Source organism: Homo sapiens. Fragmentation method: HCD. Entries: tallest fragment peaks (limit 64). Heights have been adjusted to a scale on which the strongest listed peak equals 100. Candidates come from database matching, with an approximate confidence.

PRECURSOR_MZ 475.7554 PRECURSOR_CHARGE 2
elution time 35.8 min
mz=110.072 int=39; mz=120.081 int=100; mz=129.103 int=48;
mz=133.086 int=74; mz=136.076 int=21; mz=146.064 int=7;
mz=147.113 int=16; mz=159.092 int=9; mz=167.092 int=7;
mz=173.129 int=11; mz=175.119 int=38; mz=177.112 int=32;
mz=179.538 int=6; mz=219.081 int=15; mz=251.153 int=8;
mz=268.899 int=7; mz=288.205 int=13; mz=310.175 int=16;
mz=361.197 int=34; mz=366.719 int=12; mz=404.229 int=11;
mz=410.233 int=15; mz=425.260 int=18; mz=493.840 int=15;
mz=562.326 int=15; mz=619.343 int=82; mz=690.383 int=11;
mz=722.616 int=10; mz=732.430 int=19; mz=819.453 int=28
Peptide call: MSIGHHIR [confident, 99%]
Elemental formula: C40H67N15O10S
Theoretical neutral mass: 949.4916 Da
Precursor mass error: +4.9 ppm
Share of listed intensity explained: 43%
From protein: Myeloid leukemia factor 2 (MLF2, Q15773)
Position in protein: 151-158
Organism: Homo sapiens
Precursor neutral mass: 949.496 Da
Stretches of unproven order: none
Assigned peaks:
mz=110.072 int=39 "imm. H"; mz=120.081 int=100 "n/a"; mz=129.103 int=48 "n/a";
mz=133.086 int=74 "n/a"; mz=136.076 int=21 "n/a"; mz=146.064 int=7 "n/a";
mz=147.113 int=16 "n/a"; mz=159.092 int=9 "n/a"; mz=167.092 int=7 "n/a";
mz=173.129 int=11 "n/a"; mz=175.119 int=38 "y1"; mz=177.112 int=32 "n/a";
mz=179.538 int=6 "n/a"; mz=219.081 int=15 "b2"; mz=251.153 int=8 "HI internal";
mz=268.899 int=7 "n/a"; mz=288.205 int=13 "y2"; mz=310.175 int=16 "y5²⁺";
mz=361.197 int=34 "n/a"; mz=366.719 int=12 "y6²⁺"; mz=404.229 int=11 "n/a";
mz=410.233 int=15 "y7²⁺"; mz=425.260 int=18 "y3"; mz=493.840 int=15 "n/a";
mz=562.326 int=15 "y4"; mz=619.343 int=82 "y5"; mz=690.383 int=11 "n/a";
mz=722.616 int=10 "n/a"; mz=732.430 int=19 "y6"; mz=819.453 int=28 "y7"